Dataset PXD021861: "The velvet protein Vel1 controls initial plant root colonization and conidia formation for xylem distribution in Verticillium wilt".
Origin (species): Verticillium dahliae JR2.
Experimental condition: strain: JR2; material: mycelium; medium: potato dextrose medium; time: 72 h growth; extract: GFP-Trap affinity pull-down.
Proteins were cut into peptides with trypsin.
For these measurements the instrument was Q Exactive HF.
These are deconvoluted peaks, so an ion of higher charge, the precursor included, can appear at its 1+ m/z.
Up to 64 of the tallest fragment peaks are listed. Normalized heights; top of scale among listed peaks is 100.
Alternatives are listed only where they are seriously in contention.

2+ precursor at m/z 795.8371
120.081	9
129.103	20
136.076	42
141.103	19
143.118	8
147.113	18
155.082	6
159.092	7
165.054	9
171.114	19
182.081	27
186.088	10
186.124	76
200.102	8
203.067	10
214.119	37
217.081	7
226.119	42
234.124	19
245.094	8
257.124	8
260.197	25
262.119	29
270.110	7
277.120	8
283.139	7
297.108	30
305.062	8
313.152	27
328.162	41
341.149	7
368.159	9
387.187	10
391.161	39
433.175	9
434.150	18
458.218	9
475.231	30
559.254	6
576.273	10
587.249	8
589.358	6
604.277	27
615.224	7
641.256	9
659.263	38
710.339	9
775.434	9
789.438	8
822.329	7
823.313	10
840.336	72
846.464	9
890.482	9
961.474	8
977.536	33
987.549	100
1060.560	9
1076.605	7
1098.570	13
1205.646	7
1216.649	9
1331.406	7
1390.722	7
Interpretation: [Carbamidomethyl]-GVNFEFPQSGSSDY (0.75); alternatively something else (0.25)
Precursor neutral mass: 1589.660 Da
Assignments: 120.081 (immonium F), 136.076 (immonium Y), 182.081 (y_1), 186.124 (a_2), 214.119 (b_2), 297.108 (y_2), 313.152 (internal PQS), 328.162 (b_3), 391.161 (internal NFE), 475.231 (b_4), 587.249 (b_5-NH3), 604.277 (b_5), 615.224 (y_6), 822.329 (y_8-H2O), 823.313 (y_8-NH3), 840.336 (y_8)